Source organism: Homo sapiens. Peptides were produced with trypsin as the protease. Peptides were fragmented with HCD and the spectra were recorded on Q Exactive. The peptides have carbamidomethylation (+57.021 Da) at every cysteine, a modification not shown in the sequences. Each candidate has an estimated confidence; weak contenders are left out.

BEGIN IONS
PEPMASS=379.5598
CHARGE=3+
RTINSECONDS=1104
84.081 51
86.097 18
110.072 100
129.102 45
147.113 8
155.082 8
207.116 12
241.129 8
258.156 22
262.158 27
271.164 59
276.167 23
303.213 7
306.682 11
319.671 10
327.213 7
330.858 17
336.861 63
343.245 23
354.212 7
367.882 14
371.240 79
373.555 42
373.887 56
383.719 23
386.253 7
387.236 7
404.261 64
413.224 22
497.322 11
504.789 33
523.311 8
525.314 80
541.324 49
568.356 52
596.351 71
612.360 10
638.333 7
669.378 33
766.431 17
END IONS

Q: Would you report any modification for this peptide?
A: Modifications to report: none.

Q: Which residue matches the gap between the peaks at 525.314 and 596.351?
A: The difference is 71.037, which corresponds to alanine (A), residue mass 71.037.

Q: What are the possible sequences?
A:
1) RTLPGAHTRK 99%

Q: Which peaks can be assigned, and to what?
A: imm H 110.072 | b_5 525.314 | b_3 371.240 | b_6 596.351 | y_3 404.261 | y_4^2+ 271.164 | precursor-NH3^3+ 373.887 | a_6 568.356 | imm K-NH3 84.081 | y_4 541.324 | y_1-H2O 129.102 | precursor-H2O^3+ 373.555 | y_6 669.378 | y_4-H2O^2+ 262.158 | y_7^2+ 383.719 | a_3 343.245 | b_2 258.156 | imm L/I 86.097 | y_7 766.431 | y_5^2+ 306.682 | a_5 497.322 | y_5 612.360 | y_4-H2O 523.311 | y_1 147.113 | b_2-NH3 241.129 | int PG 155.082 | y_3-H2O 386.253 | y_2 303.213 | b_3-NH3 354.212 | y_3-NH3 387.236

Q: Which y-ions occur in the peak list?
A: y1, y2, y3, y4, y5, y6 and y7.

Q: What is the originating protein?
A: Collagen alpha-6(VI) chain (COL6A6, A6NMZ7), residues 1856 to 1865.

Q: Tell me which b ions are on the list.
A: b2, b3, b5 and b6.

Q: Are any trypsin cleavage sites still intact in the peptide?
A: 2 missed: after R1 and R9.